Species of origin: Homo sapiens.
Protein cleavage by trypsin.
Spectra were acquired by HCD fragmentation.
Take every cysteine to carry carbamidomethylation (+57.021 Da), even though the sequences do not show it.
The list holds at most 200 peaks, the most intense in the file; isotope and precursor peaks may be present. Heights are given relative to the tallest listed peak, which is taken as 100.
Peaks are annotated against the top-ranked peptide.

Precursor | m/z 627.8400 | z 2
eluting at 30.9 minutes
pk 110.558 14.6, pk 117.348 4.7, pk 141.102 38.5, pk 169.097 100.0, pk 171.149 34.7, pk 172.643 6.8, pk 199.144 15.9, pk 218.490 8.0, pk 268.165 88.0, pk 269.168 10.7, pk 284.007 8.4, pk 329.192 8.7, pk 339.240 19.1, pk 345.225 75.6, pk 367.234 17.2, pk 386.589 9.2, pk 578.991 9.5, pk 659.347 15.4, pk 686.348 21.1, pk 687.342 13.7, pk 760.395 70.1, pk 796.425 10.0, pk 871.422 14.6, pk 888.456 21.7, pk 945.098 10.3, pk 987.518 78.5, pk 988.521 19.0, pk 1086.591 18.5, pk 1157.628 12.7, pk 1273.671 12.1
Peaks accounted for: 345.225 y3, 659.347 y6, 760.395 y7, 888.456 y8, 987.518 y9, 1086.591 y10, 1157.628 y11, 169.097 b2, 268.165 b3, 367.234 b4, 871.422 y8-NH3, 141.102 a2, 339.240 a4, 171.149 VV-CO internal, 199.144 VV internal, 269.168 b3 iso1, 988.521 y9 iso1
Possible sequences:
1. PAVVQTQADGLR - 90%
Modifications: none
Calculated monoisotopic mass: 1253.6728 Da
Error: -5.9 ppm
Source protein: snRNA-activating protein complex subunit 4 (SNAPC4, Q5SXM2)
Organism: Homo sapiens
Observed mass: 1253.665 Da